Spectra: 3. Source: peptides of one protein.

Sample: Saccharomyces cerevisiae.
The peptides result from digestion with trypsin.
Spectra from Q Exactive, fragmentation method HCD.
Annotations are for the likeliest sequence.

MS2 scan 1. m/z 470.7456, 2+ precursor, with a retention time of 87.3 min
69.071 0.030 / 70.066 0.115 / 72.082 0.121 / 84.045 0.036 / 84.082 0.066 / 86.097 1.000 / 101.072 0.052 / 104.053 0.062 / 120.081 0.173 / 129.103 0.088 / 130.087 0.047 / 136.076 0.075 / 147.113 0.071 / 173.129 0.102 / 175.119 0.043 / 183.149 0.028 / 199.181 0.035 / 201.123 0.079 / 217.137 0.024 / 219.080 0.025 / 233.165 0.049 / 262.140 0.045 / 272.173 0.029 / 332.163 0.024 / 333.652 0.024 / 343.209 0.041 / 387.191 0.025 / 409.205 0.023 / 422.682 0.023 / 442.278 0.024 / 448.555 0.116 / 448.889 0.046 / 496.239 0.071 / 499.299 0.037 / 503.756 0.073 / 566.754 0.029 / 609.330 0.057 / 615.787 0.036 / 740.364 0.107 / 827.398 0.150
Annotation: y1 +K at 147.113, y2 +D at 262.140, y3 +F at 409.205, y4 +S at 496.239, y5 +L at 609.330, y6 +M at 740.364, y7 +S at 827.398, b2 +IS at 201.123, b3 +M at 332.163, y1-H2O at 129.103, y1-NH3 at 130.087, a2 at 173.129, int(SM) at 219.080, imm. K-NH3 at 84.082, imm. L/I at 86.097, imm. M at 104.053, imm. F at 120.081
Assignment: ISMLSFDK (confidence 0.99)

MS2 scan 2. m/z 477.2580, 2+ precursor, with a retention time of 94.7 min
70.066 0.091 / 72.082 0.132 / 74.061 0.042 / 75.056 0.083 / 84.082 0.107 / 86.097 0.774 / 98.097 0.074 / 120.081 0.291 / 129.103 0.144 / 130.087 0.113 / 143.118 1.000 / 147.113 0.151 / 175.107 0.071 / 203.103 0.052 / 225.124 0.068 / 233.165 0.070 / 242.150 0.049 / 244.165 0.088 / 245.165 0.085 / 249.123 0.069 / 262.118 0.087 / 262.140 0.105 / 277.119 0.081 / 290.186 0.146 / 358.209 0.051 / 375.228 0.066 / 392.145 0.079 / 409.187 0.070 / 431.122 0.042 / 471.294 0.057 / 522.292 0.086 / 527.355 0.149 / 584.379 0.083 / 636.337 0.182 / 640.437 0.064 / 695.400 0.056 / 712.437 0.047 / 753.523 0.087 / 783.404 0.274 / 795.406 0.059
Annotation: y1 +K at 147.113, y2 +D at 262.140, y3 +L at 375.228, y4 +F at 522.292, y5 +N at 636.337, y6 +F at 783.404, y1-H2O at 129.103, y1-NH3 at 130.087, a1 at 143.118, a2 at 290.186, int(FN) at 262.118, int(FNF) at 409.187, imm. K-NH3 at 84.082, imm. L/I at 86.097, imm. F at 120.081
Assignment: (+57.02)-IFNFLDK (confidence 0.85)

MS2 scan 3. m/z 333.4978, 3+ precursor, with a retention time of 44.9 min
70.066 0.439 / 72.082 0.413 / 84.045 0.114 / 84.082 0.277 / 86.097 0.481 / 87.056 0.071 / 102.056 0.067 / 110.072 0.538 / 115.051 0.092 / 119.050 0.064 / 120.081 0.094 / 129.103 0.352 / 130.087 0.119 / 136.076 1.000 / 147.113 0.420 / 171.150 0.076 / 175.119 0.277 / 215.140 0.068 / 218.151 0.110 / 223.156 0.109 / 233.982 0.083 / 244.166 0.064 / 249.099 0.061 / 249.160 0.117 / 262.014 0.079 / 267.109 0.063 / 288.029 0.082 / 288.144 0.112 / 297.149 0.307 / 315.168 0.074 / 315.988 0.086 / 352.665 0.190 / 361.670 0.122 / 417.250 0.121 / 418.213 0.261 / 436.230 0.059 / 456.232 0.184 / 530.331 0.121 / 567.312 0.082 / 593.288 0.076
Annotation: y1 +R at 175.119, y4 +SGH at 456.232, y5 +H at 593.288, y5++ at 297.149, y6++ +E at 361.670, y7++ +L at 418.213, y5-H2O++ at 288.144, y6-H2O++ at 352.665, a2 at 249.160, int(EH-H2O) at 249.099, int(EH) at 267.109, imm. E-H2O at 84.045, imm. L/I at 86.097, imm. E at 102.056, imm. H at 110.072, imm. Y at 136.076
Assignment: YLEHSGHR (confidence 0.99)

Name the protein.
Deadenylation-dependent mRNA-decapping factor PAT1 (PAT1, P25644).

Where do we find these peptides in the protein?
YLEHSGHR (331-338), ISMLSFDK (524-531), IFNFLDK (539-545).

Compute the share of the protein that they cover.
That is 23 of 796 residues, so 3%.